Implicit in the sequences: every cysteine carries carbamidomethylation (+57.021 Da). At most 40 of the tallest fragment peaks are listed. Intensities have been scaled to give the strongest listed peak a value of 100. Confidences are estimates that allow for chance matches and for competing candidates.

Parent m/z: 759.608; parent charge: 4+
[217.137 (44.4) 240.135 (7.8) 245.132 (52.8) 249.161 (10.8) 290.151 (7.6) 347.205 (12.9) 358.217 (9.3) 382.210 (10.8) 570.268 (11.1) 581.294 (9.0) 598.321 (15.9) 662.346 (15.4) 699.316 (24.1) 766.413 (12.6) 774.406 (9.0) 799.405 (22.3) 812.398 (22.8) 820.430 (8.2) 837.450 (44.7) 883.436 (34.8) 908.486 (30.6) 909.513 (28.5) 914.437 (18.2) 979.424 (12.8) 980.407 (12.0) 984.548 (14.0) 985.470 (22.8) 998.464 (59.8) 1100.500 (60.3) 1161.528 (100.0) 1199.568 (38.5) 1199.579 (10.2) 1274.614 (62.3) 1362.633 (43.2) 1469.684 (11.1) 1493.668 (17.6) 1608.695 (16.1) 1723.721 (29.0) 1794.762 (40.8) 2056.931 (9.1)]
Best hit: LAANEVPAAAAVYADDMYVDADHSLDTAR
Estimated probability: 0.99
PTMs: none
Backbone bonds with an ion: 17 of 28
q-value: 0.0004
Precursor neutral mass: 3034.403 Da
Order taken from the database: L1-V6, P7-A8, A11-V12, S24-D26, T27-R29
Labelled peaks: 1100.500 is y10, 837.450 is b9, 1362.633 is y12, 1794.762 is y16, 1199.568 is y11, 908.486 is b10, 1723.721 is y15, 985.470 is y9, 799.405 is y7, 914.437 is y8, 1493.668 is y13, 1608.695 is y14, 598.321 is b6, 662.346 is y6, 347.205 is y3, 979.424 is y17^2, 766.413 is b8, 382.210 is internal PAAAA, 581.294 is b6-NH3, 820.430 is b9-NH3, 240.135 is internal PAA

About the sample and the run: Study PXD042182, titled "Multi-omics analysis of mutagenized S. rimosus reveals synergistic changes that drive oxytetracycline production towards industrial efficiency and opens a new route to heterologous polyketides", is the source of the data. The sample derives from Streptomyces rimosus subsp. rimosus. Experimental condition: material: cells. The protease used was trypsin. Mass spectrometer: Q Exactive HF. These are deconvoluted peaks, so an ion of higher charge, the precursor included, can appear at its 1+ m/z.